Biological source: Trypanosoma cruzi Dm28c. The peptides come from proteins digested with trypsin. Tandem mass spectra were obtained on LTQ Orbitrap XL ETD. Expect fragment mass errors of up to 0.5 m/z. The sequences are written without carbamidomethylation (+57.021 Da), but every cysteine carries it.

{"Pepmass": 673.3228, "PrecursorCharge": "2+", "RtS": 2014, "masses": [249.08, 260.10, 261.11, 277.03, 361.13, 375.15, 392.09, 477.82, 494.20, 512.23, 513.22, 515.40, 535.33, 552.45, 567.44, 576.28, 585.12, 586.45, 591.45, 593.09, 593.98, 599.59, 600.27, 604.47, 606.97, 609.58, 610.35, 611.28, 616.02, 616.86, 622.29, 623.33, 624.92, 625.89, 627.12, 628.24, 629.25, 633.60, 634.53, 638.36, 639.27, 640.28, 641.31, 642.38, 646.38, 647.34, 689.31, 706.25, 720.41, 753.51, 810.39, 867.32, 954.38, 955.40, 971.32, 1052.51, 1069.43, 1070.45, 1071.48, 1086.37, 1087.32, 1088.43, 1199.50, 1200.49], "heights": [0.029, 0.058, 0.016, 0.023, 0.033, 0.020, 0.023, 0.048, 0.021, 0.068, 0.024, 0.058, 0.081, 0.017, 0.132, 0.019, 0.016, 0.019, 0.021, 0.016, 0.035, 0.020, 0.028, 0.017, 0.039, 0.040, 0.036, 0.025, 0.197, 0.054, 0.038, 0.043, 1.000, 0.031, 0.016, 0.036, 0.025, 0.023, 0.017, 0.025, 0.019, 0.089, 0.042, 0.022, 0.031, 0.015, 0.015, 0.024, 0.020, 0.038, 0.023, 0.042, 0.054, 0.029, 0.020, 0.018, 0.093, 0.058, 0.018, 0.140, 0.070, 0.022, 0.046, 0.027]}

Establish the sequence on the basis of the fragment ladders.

Given a precursor m/z of 673.3228 and a charge of 2+, the neutral mass equals 1344.631 Da.

From a start of water plus a proton (19.018), the y ions read from the C-terminal end:
y2 260.10: +241.08 = maybe K/Q + L/I; order not shown
y3 375.15: +115.05 = D
y4 512.23: +137.08 = H
y5 640.28: +128.05 = K/Q
y7 867.32: +227.04 = maybe A + R, or K/Q + V, or L/I + N; order not shown
y9 1069.43: +202.11 = maybe A + M, or D + S, or T + T; order not shown
MH+ exceeds the last y ion by 276.21, corresponding to maybe E + F, or E + M(+15.99), or L/I + Y; order not shown

Start at 1.007 (a proton) and follow the b series from the N-terminus:
b2 277.03: +276.02 = maybe E + F, or E + M(+15.99), or L/I + Y; order not shown
b3 392.09: +115.06 = D
b 706.25: +314.16 = maybe K/Q + W; order not shown
b 971.32: +265.07 = maybe H + K/Q; order not shown
b 1086.37: +115.05 = D
b 1199.50: +113.13 = L/I
Delta (MH+ - H2O - last b): 128.13 = K/Q

The complement of y 867.32 lies 87.24 from b 392.09: S

Combined: [276.02 Da]DS[227.04 Da](K/Q)HDL(K/Q). These steps give only the mass of each gap. Mass does not tell L from I, so L stands for either.

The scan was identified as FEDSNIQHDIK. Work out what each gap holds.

- FE: calculated 276.111, observed 276.02
- NI: calculated 227.127, observed 227.04
Whole peptide: calculated 1344.631 Da, measured 1344.631.

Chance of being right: 99%
Interpreted peaks: [(260.10, "y2+"), (375.15, "y3+"), (512.23, "y4+"), (640.28, "y5+"), (867.32, "y7+"), (1069.43, "y9+"), (535.33, "y9++"), (277.03, "b2+"), (392.09, "b3+"), (706.25, "b6+"), (971.32, "b8+"), (1086.37, "b9+"), (1199.50, "b10+"), (494.20, "y4-H2O+"), (622.29, "y5-H2O+"), (623.33, "y5-NH3+"), (249.08, "a2+"), (513.22, "y4+ isotope"), (641.31, "y5+ isotope"), (1070.45, "y9+ isotope"), (1087.32, "b9+ isotope"), (1200.49, "b10+ isotope")]